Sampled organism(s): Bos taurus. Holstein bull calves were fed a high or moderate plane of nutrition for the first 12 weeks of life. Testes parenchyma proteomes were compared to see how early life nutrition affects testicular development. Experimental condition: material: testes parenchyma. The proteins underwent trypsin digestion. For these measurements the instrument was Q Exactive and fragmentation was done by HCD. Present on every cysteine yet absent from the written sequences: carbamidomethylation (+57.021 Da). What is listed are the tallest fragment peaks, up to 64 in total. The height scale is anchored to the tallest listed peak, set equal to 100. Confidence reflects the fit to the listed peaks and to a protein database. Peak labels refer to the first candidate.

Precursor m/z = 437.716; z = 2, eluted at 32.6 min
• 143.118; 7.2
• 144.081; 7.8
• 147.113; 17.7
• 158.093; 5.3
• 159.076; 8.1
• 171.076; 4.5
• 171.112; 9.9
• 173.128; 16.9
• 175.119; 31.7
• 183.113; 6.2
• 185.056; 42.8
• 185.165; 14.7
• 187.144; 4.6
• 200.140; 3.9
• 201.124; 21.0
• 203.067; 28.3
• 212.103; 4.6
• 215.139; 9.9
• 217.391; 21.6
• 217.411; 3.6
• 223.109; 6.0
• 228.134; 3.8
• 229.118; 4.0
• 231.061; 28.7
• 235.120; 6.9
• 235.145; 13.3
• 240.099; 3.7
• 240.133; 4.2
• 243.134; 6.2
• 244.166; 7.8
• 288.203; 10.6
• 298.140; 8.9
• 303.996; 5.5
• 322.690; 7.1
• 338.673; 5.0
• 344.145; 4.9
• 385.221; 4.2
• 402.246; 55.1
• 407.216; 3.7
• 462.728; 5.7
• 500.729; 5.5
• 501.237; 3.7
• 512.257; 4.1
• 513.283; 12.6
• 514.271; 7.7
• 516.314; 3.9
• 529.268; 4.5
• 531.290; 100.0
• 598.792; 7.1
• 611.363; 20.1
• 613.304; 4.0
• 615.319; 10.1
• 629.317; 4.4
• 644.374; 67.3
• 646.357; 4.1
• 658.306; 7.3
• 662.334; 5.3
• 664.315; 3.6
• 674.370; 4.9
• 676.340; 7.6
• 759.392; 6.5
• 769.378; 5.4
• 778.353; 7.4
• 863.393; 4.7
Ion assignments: {"y1-NH3": 158.09, "y1": 175.12, "internal NI-CO": 200.14, "internal DL-CO": 201.12, "a2": 203.07, "internal LE-CO": 215.14, "internal NI": 228.13, "internal DL": 229.12, "b2": 231.06, "internal LE": 243.13, "y2": 288.20, "y5^2": 322.69, "b3": 344.15, "y3-NH3": 385.22, "y3": 402.25, "y4-H2O": 513.28, "y4": 531.29, "y5": 644.37}
Putative peptide: DDLENIR
Match confidence: 0.99
Modifications: none | Formula: C35H59N11O15 | Monoisotopic mass: 873.4192 Da | Matched intensity: 52% | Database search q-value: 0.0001